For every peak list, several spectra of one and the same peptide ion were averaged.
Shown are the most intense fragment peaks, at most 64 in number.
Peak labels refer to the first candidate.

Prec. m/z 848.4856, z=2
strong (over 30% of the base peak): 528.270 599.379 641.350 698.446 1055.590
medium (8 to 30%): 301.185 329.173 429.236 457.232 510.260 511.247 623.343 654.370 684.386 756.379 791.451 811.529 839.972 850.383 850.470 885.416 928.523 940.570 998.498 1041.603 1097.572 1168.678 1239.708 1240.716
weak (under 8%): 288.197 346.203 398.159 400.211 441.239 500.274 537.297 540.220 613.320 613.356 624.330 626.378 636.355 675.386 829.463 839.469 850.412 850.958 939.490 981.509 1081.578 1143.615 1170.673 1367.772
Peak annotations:
288.20 → y2
599.38 → y5
698.45 → y6
811.53 → y7
940.57 → y8
1055.59 → y9
1168.68 → y10
1239.71 → y11
1367.77 → y12
684.39 → y12++
329.17 → b4
457.23 → b5
528.27 → b6
641.35 → b7
756.38 → b8
885.42 → b9
998.50 → b10
1097.57 → b11
675.39 → y12-H2O++
510.26 → b6-H2O
511.25 → b6-NH3
623.34 → b7-H2O
624.33 → b7-NH3
301.19 → a4
429.24 → a5
500.27 → a6
613.36 → a7
839.47 → precursor-H2O++
839.97 → precursor-NH3++
1240.72 → y11 M+1
Suggested sequence: SAGLQAIDEIVPTLLR - high
Modified residues: none | Explained intensity: 81% | Residues the ladder does not order: S1-L4, P12-L14, L15-R16

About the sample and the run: Sample origin: Zea mays. For these spectra the fragmentation method was CID.